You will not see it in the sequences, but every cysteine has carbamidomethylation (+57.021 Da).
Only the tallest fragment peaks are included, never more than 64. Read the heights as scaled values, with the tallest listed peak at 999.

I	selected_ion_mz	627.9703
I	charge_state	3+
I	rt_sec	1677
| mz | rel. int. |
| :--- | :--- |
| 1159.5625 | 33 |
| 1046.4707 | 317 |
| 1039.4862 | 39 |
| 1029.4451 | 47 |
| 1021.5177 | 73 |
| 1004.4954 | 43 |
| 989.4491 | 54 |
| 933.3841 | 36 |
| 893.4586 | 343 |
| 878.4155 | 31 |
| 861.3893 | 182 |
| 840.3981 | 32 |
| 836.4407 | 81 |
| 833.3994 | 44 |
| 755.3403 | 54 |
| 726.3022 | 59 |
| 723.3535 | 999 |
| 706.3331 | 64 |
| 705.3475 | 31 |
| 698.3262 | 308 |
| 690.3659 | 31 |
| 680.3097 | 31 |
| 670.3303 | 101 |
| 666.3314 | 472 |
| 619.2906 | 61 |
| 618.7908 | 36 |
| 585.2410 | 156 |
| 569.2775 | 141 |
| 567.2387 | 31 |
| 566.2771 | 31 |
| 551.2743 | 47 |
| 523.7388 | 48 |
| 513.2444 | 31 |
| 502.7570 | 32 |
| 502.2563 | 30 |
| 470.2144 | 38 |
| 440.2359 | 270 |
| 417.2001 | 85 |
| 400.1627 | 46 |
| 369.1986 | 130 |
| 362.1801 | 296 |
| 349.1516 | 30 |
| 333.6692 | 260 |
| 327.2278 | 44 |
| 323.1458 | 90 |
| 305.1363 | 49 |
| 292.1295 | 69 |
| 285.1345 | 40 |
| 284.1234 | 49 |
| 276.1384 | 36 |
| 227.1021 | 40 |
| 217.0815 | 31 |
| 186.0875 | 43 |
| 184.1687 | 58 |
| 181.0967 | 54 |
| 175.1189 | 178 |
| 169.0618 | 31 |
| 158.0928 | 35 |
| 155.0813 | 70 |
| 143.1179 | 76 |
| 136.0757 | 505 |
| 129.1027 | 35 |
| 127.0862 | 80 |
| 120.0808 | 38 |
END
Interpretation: GQHFDIYQGIGPEAGHR [0.99]
Molecular formula: C83H120N26O25 | Calculated mass: 1880.8918 Da | Bond coverage: 14 of 16 | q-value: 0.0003 | Neutral mass: 1880.889 Da | Stretches of unproven order: G1-Q2, G15-H16
Interpreted peaks: imm. F at 120.0808; int. GP-CO at 127.0862; imm. Y at 136.0757; int. GP at 155.0813; a(2) at 158.0928; b(2)-NH3 at 169.0618; y(1) at 175.1189; b(2) at 186.0875; int. PE at 227.1021; y(5)-H2O^2 at 276.1384; int. GPE at 284.1234; int. HF at 285.1345; int. YQ at 292.1295; b(3)-H2O at 305.1363; b(3) at 323.1458; y(6)^2 at 333.6692; int. YQG at 349.1516; y(7)^2 at 362.1801; y(3) at 369.1986; int. HFD at 400.1627; y(4) at 440.2359; b(4) at 470.2144; y(10)-H2O^2 at 502.2563; y(10)-H2O^2 iso1 at 502.7570; int. HFDI at 513.2444; b(9)^2 at 523.7388; y(15)^3 at 566.2771; y(5) at 569.2775; b(5) at 585.2410; y(6) at 666.3314; a(6) at 670.3303; b(6)-H2O at 680.3097; b(6) at 698.3262; y(7)-H2O at 705.3475; y(7)-NH3 at 706.3331; y(7) at 723.3535; a(7) at 833.3994; y(8) at 836.4407; y(15)-NH3^2 at 840.3981; b(7) at 861.3893; y(9) at 893.4586; b(8) at 989.4491; y(10)-NH3 at 1004.4954; y(10) at 1021.5177; b(9)-NH3 at 1029.4451; b(9) at 1046.4707; b(10) at 1159.5625

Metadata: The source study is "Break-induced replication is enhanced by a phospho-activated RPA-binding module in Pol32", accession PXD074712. The study's record names Escherichia coli and Saccharomyces cerevisiae. Recorded for this sample: material: recombinant Trx-Pol32 RBM (aa 248-264) fusion protein expressed in E. coli; treatment: in vitro kinase reaction with TAP-tagged Cdc7. The protein sample was treated with trypsin for digestion. Instrument: Orbitrap Exploris 480; fragmentation: HCD.